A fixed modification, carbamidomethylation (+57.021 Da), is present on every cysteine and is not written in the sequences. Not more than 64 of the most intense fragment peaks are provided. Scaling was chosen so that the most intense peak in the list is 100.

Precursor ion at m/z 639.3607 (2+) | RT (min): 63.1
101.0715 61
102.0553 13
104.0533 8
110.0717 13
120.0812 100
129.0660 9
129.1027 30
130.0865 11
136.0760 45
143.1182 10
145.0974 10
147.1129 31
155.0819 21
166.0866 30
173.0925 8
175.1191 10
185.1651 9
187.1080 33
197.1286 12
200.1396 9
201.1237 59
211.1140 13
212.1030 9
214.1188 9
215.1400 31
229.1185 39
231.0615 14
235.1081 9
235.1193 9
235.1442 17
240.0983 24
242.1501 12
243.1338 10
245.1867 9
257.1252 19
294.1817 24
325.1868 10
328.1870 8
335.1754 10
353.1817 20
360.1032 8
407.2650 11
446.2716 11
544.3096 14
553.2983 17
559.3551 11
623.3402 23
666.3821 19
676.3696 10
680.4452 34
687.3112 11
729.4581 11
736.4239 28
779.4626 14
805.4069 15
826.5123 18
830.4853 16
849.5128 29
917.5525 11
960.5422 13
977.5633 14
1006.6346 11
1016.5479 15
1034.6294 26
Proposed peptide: ATQQLITDLFK
Estimated confidence: near certain
Alternatives: n/a
Modified residues: none
Monoisotopic mass: 1276.7027 Da
Share of listed intensity explained: 35%
Backbone bonds with an ion: 8 of 10
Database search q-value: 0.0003
Source protein: Ubiquitin-conjugating enzyme E2 Q2-like (LOC116307938, A0A6P8J3B0)
Neutral mass: 1276.707 Da
Order not shown by the fragments: A1-T2, T7-D8
Marked peaks:
101.0715 61 imm(Q)
102.0553 13 ?
104.0533 8 ?
110.0717 13 ?
120.0812 100 imm(F)
129.0660 9 ?
129.1027 30 y1-H2O
130.0865 11 y1-NH3
136.0760 45 ?
143.1182 10 ?
145.0974 10 a2
147.1129 31 y1
155.0819 21 b2-H2O
166.0866 30 ?
173.0925 8 b2
175.1191 10 ?
185.1651 9 ?
187.1080 33 ?
197.1286 12 ?
200.1396 9 ?
201.1237 59 ?
211.1140 13 ?
212.1030 9 ?
214.1188 9 ?
215.1400 31 ?
229.1185 39 ?
231.0615 14 ?
235.1081 9 ?
235.1193 9 ?
235.1442 17 ?
240.0983 24 ?
242.1501 12 ?
243.1338 10 ?
245.1867 9 ?
257.1252 19 ?
294.1817 24 y2
325.1868 10 ?
328.1870 8 ?
335.1754 10 ?
353.1817 20 ?
360.1032 8 ?
407.2650 11 y3
446.2716 11 ?
544.3096 14 y9-H2O(2+)
553.2983 17 ?
559.3551 11 ?
623.3402 23 y5
666.3821 19 ?
676.3696 10 ?
680.4452 34 ?
687.3112 11 ?
729.4581 11 ?
736.4239 28 y6
779.4626 14 ?
805.4069 15 ?
826.5123 18 ?
830.4853 16 ?
849.5128 29 y7
917.5525 11 ?
960.5422 13 y8-NH3
977.5633 14 y8
1006.6346 11 ?
1016.5479 15 ?
1034.6294 26 ?

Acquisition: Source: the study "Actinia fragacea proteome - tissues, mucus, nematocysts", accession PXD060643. Derived from Actinia fragacea. Conditions of this sample: extract: SDT buffer protein extract, trypsin digest. Enzyme: trypsin. The spectra come from Q Exactive HF, and fragmentation was by HCD.